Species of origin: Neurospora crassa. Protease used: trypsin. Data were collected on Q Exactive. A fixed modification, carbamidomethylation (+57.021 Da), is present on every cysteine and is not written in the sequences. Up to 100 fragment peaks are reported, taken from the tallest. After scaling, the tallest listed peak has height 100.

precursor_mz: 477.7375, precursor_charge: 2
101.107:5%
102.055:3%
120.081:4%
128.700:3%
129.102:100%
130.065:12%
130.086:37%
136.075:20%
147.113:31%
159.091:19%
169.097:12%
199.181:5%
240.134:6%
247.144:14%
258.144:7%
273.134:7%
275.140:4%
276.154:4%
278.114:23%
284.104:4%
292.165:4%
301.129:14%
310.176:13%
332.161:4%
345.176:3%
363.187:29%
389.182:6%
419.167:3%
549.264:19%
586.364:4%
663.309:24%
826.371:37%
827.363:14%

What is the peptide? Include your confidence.
KYNWSEK
How sure: confident

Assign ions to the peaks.
101.11 is a1, 102.06 is imm. E, 129.10 is y1-H2O, 130.09 is y1-NH3, 136.08 is imm. Y, 147.11 is y1, 159.09 is imm. W, 258.14 is y2-H2O, 273.13 is internal-NW-CO, 275.14 is y4++, 276.15 is y2, 278.11 is internal-YN, 292.17 is b2, 301.13 is internal-NW, 332.16 is y5++, 345.18 is y3-H2O, 363.19 is y3, 389.18 is b3-NH3, 549.26 is y4, 663.31 is y5, 826.37 is y6

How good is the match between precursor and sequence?
That is an error of -0.2 ppm, since the calculated m/z is 477.7376.